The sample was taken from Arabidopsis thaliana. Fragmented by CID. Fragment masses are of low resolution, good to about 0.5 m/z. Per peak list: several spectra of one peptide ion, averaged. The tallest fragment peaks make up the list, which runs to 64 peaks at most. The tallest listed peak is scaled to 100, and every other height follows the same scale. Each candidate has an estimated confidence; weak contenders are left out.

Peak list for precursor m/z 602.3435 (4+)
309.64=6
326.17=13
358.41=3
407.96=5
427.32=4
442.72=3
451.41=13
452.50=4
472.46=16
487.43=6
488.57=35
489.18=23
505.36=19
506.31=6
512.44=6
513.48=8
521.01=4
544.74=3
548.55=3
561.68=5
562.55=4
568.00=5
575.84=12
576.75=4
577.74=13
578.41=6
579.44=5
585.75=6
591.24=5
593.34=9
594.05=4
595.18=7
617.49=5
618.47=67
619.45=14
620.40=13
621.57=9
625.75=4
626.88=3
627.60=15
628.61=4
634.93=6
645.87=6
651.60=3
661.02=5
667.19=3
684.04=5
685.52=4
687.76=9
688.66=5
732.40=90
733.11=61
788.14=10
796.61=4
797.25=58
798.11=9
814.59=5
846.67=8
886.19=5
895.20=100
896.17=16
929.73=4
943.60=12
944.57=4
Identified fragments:
  627.60 y7++
  684.04 y8++
  732.40 y9++
  488.57 y9+++
  797.25 y10++
  846.67 y11++
  895.20 y12++
  505.36 b2
  618.47 b3
  814.59 b5
  943.60 b6
  472.46 b6++
  788.14 y10-H2O++
  577.74 b8++ or y6++
  506.31 b2 isotope
  619.45 b3 isotope
  944.57 b6 isotope
Peptide: [iTRAQ8plex]-SLLPVEPLVEEC[Carbamidomethyl]EK[iTRAQ8plex]R 99%
Theoretical neutral mass: 2405.3450 Da; Source protein: Clathrin heavy chain 2 (CHC2, Q0WLB5)